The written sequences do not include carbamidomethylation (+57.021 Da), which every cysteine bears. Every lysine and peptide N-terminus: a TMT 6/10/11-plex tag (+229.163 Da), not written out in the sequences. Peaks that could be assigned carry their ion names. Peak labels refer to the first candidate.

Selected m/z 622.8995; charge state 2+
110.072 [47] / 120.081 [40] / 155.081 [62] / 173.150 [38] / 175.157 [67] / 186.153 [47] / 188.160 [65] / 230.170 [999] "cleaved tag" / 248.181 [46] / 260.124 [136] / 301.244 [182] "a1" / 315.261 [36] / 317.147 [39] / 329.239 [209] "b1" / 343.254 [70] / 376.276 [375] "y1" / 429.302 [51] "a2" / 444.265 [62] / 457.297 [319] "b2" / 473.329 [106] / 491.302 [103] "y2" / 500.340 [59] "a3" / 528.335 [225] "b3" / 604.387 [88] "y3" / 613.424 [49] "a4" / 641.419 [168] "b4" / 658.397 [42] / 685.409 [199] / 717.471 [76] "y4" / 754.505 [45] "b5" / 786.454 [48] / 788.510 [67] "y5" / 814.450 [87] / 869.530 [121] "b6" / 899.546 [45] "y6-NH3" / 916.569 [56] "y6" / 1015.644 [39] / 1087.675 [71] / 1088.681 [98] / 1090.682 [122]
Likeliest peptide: VQALLDK
How sure: 99%
Runners-up: n/a
Modified residues: only the fixed ones
Intensity explained: 67%
Cleavages seen: 6 of 6
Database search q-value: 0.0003
Neutral mass: 1243.784 Da
Order not shown by the fragments: none

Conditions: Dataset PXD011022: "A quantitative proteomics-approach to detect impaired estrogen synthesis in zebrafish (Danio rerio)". organism=Danio rerio. The sample: material: testis; time: 21 days exposure. Digestion of the proteins employed trypsin. Data were collected on Q Exactive.